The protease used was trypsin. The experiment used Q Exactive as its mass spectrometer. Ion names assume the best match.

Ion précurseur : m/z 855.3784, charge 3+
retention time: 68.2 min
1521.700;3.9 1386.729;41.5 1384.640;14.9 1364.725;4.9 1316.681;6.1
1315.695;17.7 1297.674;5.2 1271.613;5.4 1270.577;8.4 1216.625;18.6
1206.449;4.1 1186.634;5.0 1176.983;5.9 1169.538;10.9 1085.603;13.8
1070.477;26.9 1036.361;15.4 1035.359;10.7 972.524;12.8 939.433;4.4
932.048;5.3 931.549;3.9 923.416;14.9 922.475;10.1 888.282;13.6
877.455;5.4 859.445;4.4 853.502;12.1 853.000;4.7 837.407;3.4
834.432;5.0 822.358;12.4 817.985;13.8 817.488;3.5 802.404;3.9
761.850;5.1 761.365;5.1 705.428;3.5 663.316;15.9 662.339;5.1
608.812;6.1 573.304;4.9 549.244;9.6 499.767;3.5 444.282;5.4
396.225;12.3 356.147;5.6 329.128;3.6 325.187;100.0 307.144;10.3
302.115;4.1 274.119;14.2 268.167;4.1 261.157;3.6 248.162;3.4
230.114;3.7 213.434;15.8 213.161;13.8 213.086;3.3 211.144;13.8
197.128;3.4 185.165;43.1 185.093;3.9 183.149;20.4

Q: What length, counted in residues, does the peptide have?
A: Residues: 21.

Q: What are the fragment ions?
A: a2 at 185.165, y8 at 1070.477, y11 at 1384.640, y7 at 923.416, b2 at 213.161, y6 at 822.358, y9 at 1169.538, y4 at 549.244, y10 at 1270.577, int. PEE at 356.147, y12++ at 761.365, y5 at 662.339, y12 at 1521.700

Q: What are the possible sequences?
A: LVDDMNPEEHNTVFTC[+57.0215]LEMNR (prob. 0.99)

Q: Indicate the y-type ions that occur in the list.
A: y4, y5, y6, y7, y8, y9, y10, y11 and y12.

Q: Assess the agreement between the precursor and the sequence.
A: The error is -0.3 ppm relative to the theoretical m/z of 855.3787.

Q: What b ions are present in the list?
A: b2.